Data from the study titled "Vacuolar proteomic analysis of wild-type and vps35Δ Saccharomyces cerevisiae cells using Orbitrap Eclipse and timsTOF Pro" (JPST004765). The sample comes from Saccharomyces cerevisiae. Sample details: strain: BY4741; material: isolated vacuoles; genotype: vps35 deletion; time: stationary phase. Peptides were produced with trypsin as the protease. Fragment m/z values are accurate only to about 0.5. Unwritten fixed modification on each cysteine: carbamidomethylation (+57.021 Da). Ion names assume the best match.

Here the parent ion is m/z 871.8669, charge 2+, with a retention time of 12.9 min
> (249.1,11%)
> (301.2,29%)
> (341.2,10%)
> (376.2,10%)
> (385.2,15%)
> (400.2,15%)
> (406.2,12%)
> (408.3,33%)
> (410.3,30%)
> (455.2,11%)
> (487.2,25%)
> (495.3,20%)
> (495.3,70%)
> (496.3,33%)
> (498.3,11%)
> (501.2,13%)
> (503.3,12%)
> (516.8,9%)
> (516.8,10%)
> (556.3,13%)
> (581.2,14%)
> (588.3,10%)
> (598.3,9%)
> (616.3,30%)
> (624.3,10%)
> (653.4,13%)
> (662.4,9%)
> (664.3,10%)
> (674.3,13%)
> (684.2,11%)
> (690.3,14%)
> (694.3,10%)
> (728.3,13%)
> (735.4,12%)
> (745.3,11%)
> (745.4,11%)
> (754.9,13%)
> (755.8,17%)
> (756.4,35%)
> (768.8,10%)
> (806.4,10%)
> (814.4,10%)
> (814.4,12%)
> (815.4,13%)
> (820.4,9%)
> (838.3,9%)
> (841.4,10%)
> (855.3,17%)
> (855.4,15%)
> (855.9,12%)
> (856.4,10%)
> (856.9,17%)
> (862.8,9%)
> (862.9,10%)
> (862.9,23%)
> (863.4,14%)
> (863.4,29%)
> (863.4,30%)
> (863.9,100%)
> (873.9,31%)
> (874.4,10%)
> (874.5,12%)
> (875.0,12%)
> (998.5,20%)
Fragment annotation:
ion	m/z
y(5)	495.3
y(7)	756.4
y(4)	408.3
b(6)	616.3
b(3)	301.2
b(5)	487.2
parent-18^2+	862.9
y(9)	998.5
b(8)-18	855.3
b(7)-17	728.3
y(15)^2+	814.4
b(7)	745.3
b(4)-17	341.2
a(6)	588.3
y(6)-18	624.3
b(6)-18	598.3
Matches:
1) DGQGEEEQNNFSFGGK (0.99)
PTMs: none
Calculated mass: 1741.7180 Da
Precursor mass error: +0.7 ppm
Cleavages seen: 8 of 15
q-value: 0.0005
Source protein: Protein HBT1 (HBT1, Q07653)
Taxon: Saccharomyces cerevisiae
Observed mass: 1741.719 Da